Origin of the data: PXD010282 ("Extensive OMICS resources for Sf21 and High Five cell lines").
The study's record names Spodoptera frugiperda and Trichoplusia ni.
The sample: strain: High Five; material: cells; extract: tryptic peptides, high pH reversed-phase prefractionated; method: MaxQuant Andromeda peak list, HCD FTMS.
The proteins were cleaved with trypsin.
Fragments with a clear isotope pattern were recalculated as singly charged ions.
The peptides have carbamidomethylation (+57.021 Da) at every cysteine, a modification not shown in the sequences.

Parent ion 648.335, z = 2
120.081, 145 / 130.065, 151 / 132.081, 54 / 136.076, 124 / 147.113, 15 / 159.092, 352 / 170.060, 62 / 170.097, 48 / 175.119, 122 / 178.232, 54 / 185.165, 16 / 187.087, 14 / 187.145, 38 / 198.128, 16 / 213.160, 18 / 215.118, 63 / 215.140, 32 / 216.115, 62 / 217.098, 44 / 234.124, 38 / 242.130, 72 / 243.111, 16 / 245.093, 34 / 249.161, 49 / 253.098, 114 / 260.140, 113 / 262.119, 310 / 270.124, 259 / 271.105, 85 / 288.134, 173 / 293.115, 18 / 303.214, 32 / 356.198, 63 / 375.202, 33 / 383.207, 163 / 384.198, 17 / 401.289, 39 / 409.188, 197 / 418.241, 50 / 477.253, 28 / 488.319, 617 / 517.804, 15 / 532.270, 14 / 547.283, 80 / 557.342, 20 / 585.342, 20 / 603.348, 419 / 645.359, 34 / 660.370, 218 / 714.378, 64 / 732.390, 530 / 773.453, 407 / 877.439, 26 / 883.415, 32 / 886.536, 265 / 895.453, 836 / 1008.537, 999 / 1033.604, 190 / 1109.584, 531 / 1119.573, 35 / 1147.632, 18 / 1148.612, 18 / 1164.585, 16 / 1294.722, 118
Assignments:
136.08	imm(Y)
159.09	imm(W)
175.12	y1
187.15	int(TL-CO)
215.14	int(TL)
260.14	a2
270.12	b2-H2O
288.13	b2
293.12	int(YE)
383.21	b3-H2O
401.29	y3
488.32	y4
585.34	y5-H2O
603.35	y5
714.38	y6-H2O
732.39	y6
877.44	y7-H2O
895.45	y7
1008.54	y8
1109.58	y9
Interpretation: WTLYEN[+0.9840]SLIR
How sure: near certain, 99%
Mods: deamidation on N6
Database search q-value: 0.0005
Precursor neutral mass: 1294.655 Da
Residues whose order the peaks leave open: none